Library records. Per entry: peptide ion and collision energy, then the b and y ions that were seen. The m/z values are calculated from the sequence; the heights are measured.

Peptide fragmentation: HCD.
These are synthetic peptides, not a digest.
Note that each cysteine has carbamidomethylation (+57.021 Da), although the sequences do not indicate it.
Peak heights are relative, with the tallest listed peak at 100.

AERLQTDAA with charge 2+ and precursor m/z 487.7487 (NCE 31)
161.092, 22 (y2);
201.087, 6 (b2);
299.669, 7 (b5++);
350.193, 4 (b6++);
357.188, 13 (b3);
407.706, 9 (b7++);
470.272, 8 (b4);
598.331, 38 (b5);
699.378, 11 (b6);
774.410, 3 (y7);
814.405, 100 (b7);
885.442, 15 (b8)

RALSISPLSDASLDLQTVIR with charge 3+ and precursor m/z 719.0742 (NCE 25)
175.119, 27 (y1);
288.203, 27 (y2);
363.219, 12 (b7++);
387.271, 11 (y3);
419.761, 17 (b8++);
488.319, 33 (y4);
520.790, 25 (b10++);
541.346, 31 (b5);
556.309, 26 (b11++);
599.825, 10 (b12++);
616.378, 36 (y5);
628.378, 67 (b6);
713.880, 26 (b14++);
729.462, 36 (y6);
764.422, 10 (y14++);
770.422, 6 (b15++);
838.515, 29 (b8);
844.489, 100 (y7);
907.997, 24 (y17++);
925.547, 12 (b9);
957.573, 30 (y8);
1044.605, 54 (y9);
1111.611, 14 (b11);
1198.643, 13 (b12);
1230.669, 6 (y11);
1317.701, 8 (y12)

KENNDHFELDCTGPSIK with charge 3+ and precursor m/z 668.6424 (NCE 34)
147.113, 50 (y1);
258.145, 12 (b2);
260.197, 24 (y2);
347.229, 9 (y3);
369.662, 75 (b6++);
372.188, 3 (b3);
381.694, 3 (y7++);
443.196, 26 (b7++);
444.282, 52 (y4);
486.231, 4 (b4);
501.303, 70 (y5);
507.717, 81 (b8++);
564.259, 18 (b9++);
601.258, 57 (b5);
602.351, 40 (y6);
621.773, 33 (b10++);
701.788, 9 (b11++);
702.335, 14 (y12++);
738.317, 100 (b6);
752.312, 4 (b12++);
759.848, 4 (y13++);
762.381, 64 (y7);
780.823, 13 (b13++);
816.870, 3 (y14++);
872.865, 3 (b15++);
873.891, 15 (y15++);
877.408, 76 (y8);
885.385, 11 (b7);
929.407, 19 (b16++);
938.413, 22 (y16++);
990.492, 64 (y9);
1014.428, 13 (b8);
1119.535, 53 (y10);
1127.512, 5 (b9);
1242.539, 10 (b10);
1266.604, 29 (y11);
1402.569, 2 (b11);
1403.662, 4 (y12)

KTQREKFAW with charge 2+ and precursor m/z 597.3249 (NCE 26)
205.097, 15 (y1);
276.134, 13 (y2);
423.203, 3 (y3);
459.761, 16 (b7++);
482.754, 5 (y7++);
495.280, 100 (b8++);
533.277, 16 (y8++);
643.352, 5 (b5);
771.447, 12 (b6);
918.516, 12 (b7);
964.500, 10 (y7);
989.553, 9 (b8);
1065.548, 15 (y8)

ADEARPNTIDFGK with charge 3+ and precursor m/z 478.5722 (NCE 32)
147.113, 24 (y1);
176.105, 3 (y3++);
187.071, 34 (b2);
204.134, 35 (y2);
290.160, 1 (y5++);
316.114, 4 (b3);
351.203, 59 (y3);
428.201, 1 (b8++);
446.232, 4 (y8++);
466.230, 25 (y4);
524.283, 8 (y9++);
543.252, 3 (b5);
559.801, 60 (y10++);
579.314, 6 (y5);
624.323, 100 (y11++);
680.361, 4 (y6);
681.836, 74 (y12++);
794.404, 1 (y7);
855.396, 3 (b8);
891.457, 8 (y8);
1083.506, 2 (b10)

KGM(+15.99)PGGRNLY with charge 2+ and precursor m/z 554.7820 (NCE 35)
182.081, 100 (y1);
186.124, 8 (b2);
295.165, 3 (y2);
333.159, 15 (b3);
350.682, 1 (b7++);
388.706, 10 (y7++);
407.703, 4 (b8++);
462.224, 3 (y8++);
464.245, 7 (b9++);
565.309, 4 (y4);
622.331, 3 (y5);
679.352, 7 (y6);
700.356, 1 (b7);
776.405, 66 (y7);
923.440, 3 (y8);
980.462, 13 (y9)

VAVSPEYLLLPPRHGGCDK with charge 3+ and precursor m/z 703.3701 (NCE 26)
147.113, 14 (y1);
171.113, 36 (b2);
270.181, 9 (b3);
357.213, 14 (b4);
512.243, 19 (y9++);
625.327, 12 (y11++);
681.869, 6 (y12++);
763.401, 16 (y13++);
827.922, 12 (y14++);
876.448, 100 (y15++);
919.965, 90 (y16++);
969.499, 50 (y17++);
1005.017, 23 (y18++);
1023.479, 33 (y9);
1136.563, 8 (y10)

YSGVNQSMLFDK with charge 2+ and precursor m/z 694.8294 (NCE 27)
147.113, 9 (y1);
251.103, 32 (b2);
262.140, 22 (y2);
308.124, 19 (b3);
407.193, 15 (b4);
409.208, 28 (y3);
491.737, 8 (y8++);
521.235, 5 (b5);
522.292, 18 (y4);
541.271, 2 (y9++);
569.782, 6 (y10++);
613.298, 13 (y11++);
649.294, 5 (b6);
653.333, 12 (y5);
736.326, 2 (b7);
740.365, 34 (y6);
867.367, 3 (b8);
868.423, 19 (y7);
980.451, 3 (b9);
982.466, 100 (y8);
1081.535, 10 (y9);
1127.519, 2 (b10);
1138.556, 54 (y10);
1225.588, 22 (y11);
1242.546, 2 (b11)

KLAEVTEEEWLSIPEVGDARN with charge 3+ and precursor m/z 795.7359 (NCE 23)
133.061, 10 (y1);
360.199, 4 (y3);
429.209, 44 (y8++);
442.266, 2 (b4);
485.751, 4 (y9++);
532.247, 8 (y5);
541.334, 3 (b5);
608.298, 8 (b10++);
631.316, 4 (y6);
642.382, 2 (b6);
664.840, 6 (b11++);
708.356, 10 (b12++);
760.358, 2 (y7);
857.411, 100 (y8);
970.495, 4 (y9);
1029.510, 9 (b9);
1057.527, 9 (y10);
1127.073, 6 (b20++);
1215.589, 7 (b10);
1328.673, 2 (b11);
1415.705, 3 (b12)

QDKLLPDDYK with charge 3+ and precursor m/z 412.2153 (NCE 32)
147.113, 38 (y1);
243.140, 1 (b4++);
244.093, 5 (b2);
299.682, 1 (b5++);
310.176, 100 (y2);
319.145, 30 (y5++);
372.188, 7 (b3);
375.687, 1 (y6++);
425.203, 26 (y3);
432.229, 2 (y7++);
485.272, 25 (b4);
496.277, 1 (y8++);
540.230, 36 (y4);
598.356, 4 (b5);
637.283, 85 (y5);
750.367, 6 (y6);
863.451, 2 (y7)

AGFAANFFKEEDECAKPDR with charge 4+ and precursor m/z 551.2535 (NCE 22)
129.066, 9 (b2);
175.119, 2 (y1);
276.134, 12 (b3);
290.146, 1 (y2);
347.171, 5 (b4);
373.684, 1 (y6++);
387.199, 1 (y3);
418.208, 1 (b5);
438.206, 5 (y7++);
459.542, 1 (y11+++);
495.719, 1 (y8++);
508.565, 1 (y12+++);
515.294, 1 (y4);
542.267, 1 (b10++);
557.587, 1 (y13+++);
560.240, 1 (y9++);
586.331, 1 (y5);
595.602, 8 (y14+++);
619.281, 52 (y15+++);
624.762, 2 (y10++);
638.289, 1 (b17+++);
642.960, 100 (y16+++);
688.809, 2 (y11++);
691.983, 57 (y17+++);
710.990, 57 (y18+++);
746.361, 1 (y6);
762.343, 1 (y12++);
835.878, 1 (y13++);
892.899, 1 (y14++);
928.418, 1 (y15++);
963.936, 1 (y16++)

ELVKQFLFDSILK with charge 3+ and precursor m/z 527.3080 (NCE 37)
147.113, 23 (y1);
243.134, 11 (b2);
260.197, 55 (y2);
342.202, 4 (b3);
361.708, 3 (y6++);
373.281, 9 (y3);
460.313, 41 (y4);
470.297, 3 (b4);
503.292, 6 (b8++);
575.340, 52 (y5);
598.356, 10 (b5);
619.861, 3 (y10++);
722.408, 100 (y6);
745.424, 13 (b6);
835.492, 14 (y7);
858.508, 2 (b7);
982.561, 8 (y8);
1110.619, 5 (y9)

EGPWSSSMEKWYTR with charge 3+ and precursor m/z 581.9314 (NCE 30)
175.119, 10 (y1);
276.167, 5 (y2);
377.206, 2 (y5++);
439.230, 15 (y3);
507.247, 6 (y7++);
550.763, 13 (y8++);
594.279, 41 (y9++);
625.309, 25 (y4);
637.795, 100 (y10++);
730.835, 27 (y11++);
753.404, 11 (y5);
779.361, 11 (y12++);
882.447, 9 (y6);
1100.519, 2 (y8);
1274.583, 4 (y10)

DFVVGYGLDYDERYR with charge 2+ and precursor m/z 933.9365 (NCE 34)
175.119, 20 (y1);
263.103, 100 (b2);
338.182, 10 (y2);
362.171, 45 (b3);
461.239, 4 (b4);
494.283, 10 (y3);
508.725, 2 (y7++);
518.261, 7 (b5);
565.267, 2 (y8++);
593.778, 5 (y9++);
623.326, 32 (y4);
675.310, 7 (y10++);
703.820, 12 (y11++);
738.346, 5 (b7);
738.353, 5 (y5);
753.355, 20 (y12++);
802.889, 10 (y13++);
851.430, 2 (b8);
876.423, 47 (y14++);
901.416, 21 (y6);
1016.443, 4 (y7);
1129.520, 2 (b10);
1129.527, 2 (y8);
1186.549, 6 (y9);
1349.612, 4 (y10);
1406.634, 10 (y11);
1505.702, 5 (y12);
1529.691, 2 (b13)